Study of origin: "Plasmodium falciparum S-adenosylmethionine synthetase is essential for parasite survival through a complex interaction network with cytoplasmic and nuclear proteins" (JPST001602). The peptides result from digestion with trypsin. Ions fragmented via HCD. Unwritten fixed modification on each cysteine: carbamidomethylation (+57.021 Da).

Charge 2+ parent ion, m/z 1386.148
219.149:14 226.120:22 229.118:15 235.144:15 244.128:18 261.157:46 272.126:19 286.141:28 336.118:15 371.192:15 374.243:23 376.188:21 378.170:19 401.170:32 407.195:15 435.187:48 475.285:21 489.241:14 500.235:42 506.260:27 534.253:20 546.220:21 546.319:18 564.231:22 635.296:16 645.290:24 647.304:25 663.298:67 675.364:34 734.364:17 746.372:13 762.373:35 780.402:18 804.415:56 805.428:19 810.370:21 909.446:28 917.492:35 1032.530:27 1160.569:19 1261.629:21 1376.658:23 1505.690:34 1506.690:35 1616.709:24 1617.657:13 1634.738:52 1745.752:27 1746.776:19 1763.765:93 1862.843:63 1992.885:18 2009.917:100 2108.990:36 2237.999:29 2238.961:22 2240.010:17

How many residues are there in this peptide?
Peptide length = 24 residues.

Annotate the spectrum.
229.118 [internal VE]; 235.144 [a2]; 244.128 [y2-NH3]; 261.157 [y2]; 272.126 [internal DGV]; 286.141 [internal GVE]; 336.118 [internal YDG]; 374.243 [y3]; 376.188 [internal EVF]; 378.170 [b3]; 407.195 [a4]; 435.187 [b4]; 475.285 [y4]; 506.260 [a5]; 534.253 [b5]; 546.319 [y5]; 645.290 [b6-H2O]; 663.298 [b6]; 675.364 [y6]; 762.373 [b7]; 804.415 [y7]; 909.446 [b8]; 917.492 [y8]; 1032.530 [y9]; 1160.569 [y10]; 1261.629 [y11]; 1376.658 [y12]; 1505.690 [y13]; 1506.690 [y13 M+1]; 1616.709 [y14-H2O]; 1634.738 [y14]; 1745.752 [y15-H2O]; 1746.776 [y15-NH3]; 1763.765 [y15]; 1862.843 [y16]; 1992.885 [y17-NH3]; 2009.917 [y17]; 2108.990 [y18]; 2237.999 [y19]

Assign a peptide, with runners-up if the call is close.
VYDGVEVFVEEEDTQDIEEATINK, firm, 99%

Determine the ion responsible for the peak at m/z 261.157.
The peak at m/z 261.157 is assigned to y2, which represents the last 2 residues (NK), charge 1+.